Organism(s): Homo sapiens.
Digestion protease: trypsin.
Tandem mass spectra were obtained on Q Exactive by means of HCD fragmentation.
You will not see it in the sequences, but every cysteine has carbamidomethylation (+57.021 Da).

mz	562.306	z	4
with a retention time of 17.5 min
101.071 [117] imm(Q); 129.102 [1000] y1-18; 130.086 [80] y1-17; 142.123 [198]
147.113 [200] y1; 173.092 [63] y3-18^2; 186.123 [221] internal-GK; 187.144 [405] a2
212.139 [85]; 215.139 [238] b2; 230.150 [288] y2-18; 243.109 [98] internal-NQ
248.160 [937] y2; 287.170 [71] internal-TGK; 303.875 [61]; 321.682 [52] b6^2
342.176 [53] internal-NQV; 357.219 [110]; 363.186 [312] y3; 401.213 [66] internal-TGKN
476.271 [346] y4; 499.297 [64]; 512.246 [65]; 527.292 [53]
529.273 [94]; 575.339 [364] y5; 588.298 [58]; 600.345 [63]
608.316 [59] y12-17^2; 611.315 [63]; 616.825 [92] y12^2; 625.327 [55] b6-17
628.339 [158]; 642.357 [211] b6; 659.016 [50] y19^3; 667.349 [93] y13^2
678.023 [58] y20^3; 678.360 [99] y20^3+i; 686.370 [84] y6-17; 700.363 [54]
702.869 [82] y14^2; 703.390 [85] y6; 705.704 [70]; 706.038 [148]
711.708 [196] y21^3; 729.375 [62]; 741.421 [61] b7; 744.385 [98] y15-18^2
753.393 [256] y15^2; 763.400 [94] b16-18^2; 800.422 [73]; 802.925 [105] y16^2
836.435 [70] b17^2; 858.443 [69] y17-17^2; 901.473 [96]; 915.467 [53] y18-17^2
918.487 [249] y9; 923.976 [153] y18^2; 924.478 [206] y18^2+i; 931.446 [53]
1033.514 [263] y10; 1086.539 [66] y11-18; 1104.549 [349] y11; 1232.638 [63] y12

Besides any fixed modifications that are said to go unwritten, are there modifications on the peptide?
No reportable modification.

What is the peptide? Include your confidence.
1. ITGKNQVTATKADGGTQVIDTK - 99%

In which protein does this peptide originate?
Dihydrolipoyl dehydrogenase, mitochondrial (DLD, P09622), residues 156 to 177.

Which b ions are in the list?
b2, b6, b7 and b17.

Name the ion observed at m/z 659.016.
Ion y19^3 is the peak at m/z 659.016: the last 19 residues (KNQVTATKADGGTQVIDTK), charge 3+.